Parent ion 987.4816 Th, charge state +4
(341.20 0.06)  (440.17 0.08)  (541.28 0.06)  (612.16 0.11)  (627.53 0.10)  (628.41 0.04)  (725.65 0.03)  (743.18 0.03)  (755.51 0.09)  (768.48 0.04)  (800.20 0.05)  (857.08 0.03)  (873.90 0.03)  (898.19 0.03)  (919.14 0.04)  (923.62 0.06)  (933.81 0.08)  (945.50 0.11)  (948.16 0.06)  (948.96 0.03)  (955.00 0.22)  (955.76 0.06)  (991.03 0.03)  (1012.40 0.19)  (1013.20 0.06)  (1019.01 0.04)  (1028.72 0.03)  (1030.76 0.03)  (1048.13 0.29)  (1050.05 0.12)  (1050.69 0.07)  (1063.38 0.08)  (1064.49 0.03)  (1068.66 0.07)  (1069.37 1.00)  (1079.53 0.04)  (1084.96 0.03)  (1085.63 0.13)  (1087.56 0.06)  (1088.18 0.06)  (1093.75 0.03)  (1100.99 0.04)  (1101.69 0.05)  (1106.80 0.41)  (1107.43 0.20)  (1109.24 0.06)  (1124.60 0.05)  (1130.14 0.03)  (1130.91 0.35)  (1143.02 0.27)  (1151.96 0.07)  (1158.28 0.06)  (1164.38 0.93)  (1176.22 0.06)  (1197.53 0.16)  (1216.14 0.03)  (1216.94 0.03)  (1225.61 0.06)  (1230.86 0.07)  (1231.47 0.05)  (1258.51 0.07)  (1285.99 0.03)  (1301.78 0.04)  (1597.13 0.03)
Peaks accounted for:
ion	m/z
y5+	627.53
y6+ +K	755.51
y8+ +C[Carbamidomethyl]D	1030.76
y9+ +A	1101.69
y11+ +SI	1301.78
y17++	1019.01
y18++ +H	1087.56
y20++ +EK	1216.14
y26+++	1050.05
y28+++ +IG	1106.80
y30+++ +TA	1164.38
b11+	1085.63
b3-H2O+	341.20
b4-H2O+	440.17
b5-H2O+	541.28
b6-H2O+	612.16
y19-H2O++ or y19-NH3++	1143.02
y5+ iso1	628.41
Sequences that fit: {"[Carbamyl]-DVTVTAIGIGDM[Oxidation]FHEKHESENLYSIAC[Carbamidomethyl]DKPQQVR": "moderate, 75%"}
Neutral mass: 3945.897 Da

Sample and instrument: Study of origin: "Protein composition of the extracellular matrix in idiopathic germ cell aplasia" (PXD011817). The sample was sourced from Homo sapiens. Sample conditions: material: testis decellularized extracellular matrix; clinical group: idiopathic non-obstructive azoospermia; extract: urea/thiourea/CHAPS/Zwittergent solubilized ECM proteins, tryptic FASP digest. For digestion, trypsin was used. Which instrument? LTQ Orbitrap. The fragment scans are low resolution (about ±0.5 m/z).